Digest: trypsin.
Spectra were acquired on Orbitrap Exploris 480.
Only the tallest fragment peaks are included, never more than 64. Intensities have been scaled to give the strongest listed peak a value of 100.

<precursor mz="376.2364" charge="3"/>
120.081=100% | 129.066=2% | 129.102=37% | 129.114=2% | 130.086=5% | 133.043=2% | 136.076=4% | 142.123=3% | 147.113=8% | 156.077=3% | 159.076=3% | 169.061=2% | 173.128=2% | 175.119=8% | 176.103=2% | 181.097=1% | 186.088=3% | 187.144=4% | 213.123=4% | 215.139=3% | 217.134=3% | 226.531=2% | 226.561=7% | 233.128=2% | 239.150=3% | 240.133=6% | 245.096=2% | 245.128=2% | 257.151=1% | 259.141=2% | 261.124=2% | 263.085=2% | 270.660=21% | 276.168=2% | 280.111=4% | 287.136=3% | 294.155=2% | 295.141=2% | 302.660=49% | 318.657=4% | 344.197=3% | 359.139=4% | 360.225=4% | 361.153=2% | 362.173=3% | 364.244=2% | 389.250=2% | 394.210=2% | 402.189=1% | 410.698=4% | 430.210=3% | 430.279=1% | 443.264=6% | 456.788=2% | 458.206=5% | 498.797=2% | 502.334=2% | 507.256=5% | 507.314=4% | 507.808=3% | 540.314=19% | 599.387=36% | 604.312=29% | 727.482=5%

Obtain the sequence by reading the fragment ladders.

Precursor record: m/z 376.2364 | charge 3+ | neutral mass 1125.687 Da.

y series, C-terminal residue first, counted from water plus a proton (19.018):
y1 175.119: +156.101 = R
y2 276.168: +101.049 = T
y3 389.250: +113.082 = L/I
y4 502.334: +113.084 = L/I
y5 599.387: +97.053 = P
y6 727.482: +128.095 = K
Delta (MH+ - last y): 399.21 = residues left unassigned

Result: [399.21]KPLLTR, incomplete where a mass is shown. L stands for leucine or isoleucine, which have the same mass.

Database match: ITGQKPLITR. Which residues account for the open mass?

399.21: ITGQ, 399.212 by calculation
The peptide's calculated mass is 1125.687 Da.

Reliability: near certain
Peaks accounted for:
* 175.119 = y1
* 276.168 = y2
* 389.250 = y3
* 502.334 = y4
* 599.387 = y5
* 727.482 = y6
* 364.244 = y6 2+
* 456.788 = y8 2+
* 215.139 = b2
* 259.141 = y2-NH3
* 498.797 = y9-NH3 2+
* 187.144 = a2
* 129.114 = imm R